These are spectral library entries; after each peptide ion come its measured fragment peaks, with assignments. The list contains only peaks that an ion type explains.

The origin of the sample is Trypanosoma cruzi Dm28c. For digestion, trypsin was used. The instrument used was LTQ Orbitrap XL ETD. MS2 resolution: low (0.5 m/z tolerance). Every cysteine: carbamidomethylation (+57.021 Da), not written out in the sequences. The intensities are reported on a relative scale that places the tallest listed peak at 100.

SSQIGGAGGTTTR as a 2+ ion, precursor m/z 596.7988
	[416.30, 20] = b4+
	[445.29, 8] = a5+
	[460.33, 8] = y4-H2O+
	[473.20, 10] = b5+
	[478.30, 9] = y4+
	[663.41, 17] = y7+
	[720.45, 46] = y8+
	[777.43, 100] = y9+
	[778.43, 29] = y9+ 13C
	[890.52, 27] = y10+
	[891.65, 11] = y10+ 13C
Estimated confidence: 0.99

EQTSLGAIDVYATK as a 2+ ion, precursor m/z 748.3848
	[341.27, 8] = b3-H2O+
	[482.30, 13] = y4+
	[581.35, 16] = y5+
	[598.40, 15] = b6-H2O+
	[669.44, 20] = b7-H2O+
	[670.47, 10] = b7-H2O+ 13C
	[696.40, 34] = y6+
	[782.43, 12] = b8-H2O+
	[809.44, 37] = y7+
	[810.45, 6] = y7+ 13C
	[880.58, 16] = y8+
	[881.54, 8] = y8+ 13C
	[937.49, 100] = y9+
	[938.48, 38] = y9+ 13C
	[1050.63, 19] = y10+
	[1051.65, 6] = y10+ 13C
	[1137.69, 13] = y11+
	[1238.78, 11] = y12+
Estimated confidence: 0.99

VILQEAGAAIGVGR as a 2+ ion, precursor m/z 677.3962
	[388.28, 100] = y4+
	[389.22, 35] = y4+ 13C
	[566.46, 59] = b5-NH3+
	[571.32, 52] = y12++
	[626.43, 33] = a6+ or y7-NH3+
	[636.59, 50] = b6-H2O+
	[643.50, 56] = y7+
	[700.50, 81] = y8+
	[900.59, 31] = y10+
	[948.55, 35] = b10-H2O+
	[966.79, 31] = b10+
Estimated confidence: 0.99

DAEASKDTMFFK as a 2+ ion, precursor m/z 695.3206
	[316.17, 31] = b3+
	[441.42, 46] = y3+
	[538.11, 65] = y9++
	[572.39, 45] = y4+
	[602.68, 100] = y10++
	[637.84, 78] = y11++
	[788.57, 50] = y6+
	[1003.53, 44] = y8+
	[1074.67, 65] = y9+
	[1096.49, 34] = b10+
Estimated confidence: 0.98

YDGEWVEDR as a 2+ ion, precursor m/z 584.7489
	[279.12, 23] = b2+
	[402.15, 29] = y3-NH3+
	[419.16, 81] = y3+
	[420.22, 21] = y3+ 13C
	[447.19, 45] = b4-H2O+
	[465.21, 61] = b4+
	[466.15, 22] = b4+ 13C
	[518.26, 87] = y4+
	[519.42, 20] = y4+ 13C
	[704.37, 100] = y5+
	[705.41, 31] = y5+ 13C
	[890.43, 63] = y7+
	[891.45, 42] = y7+ 13C
Estimated confidence: 0.98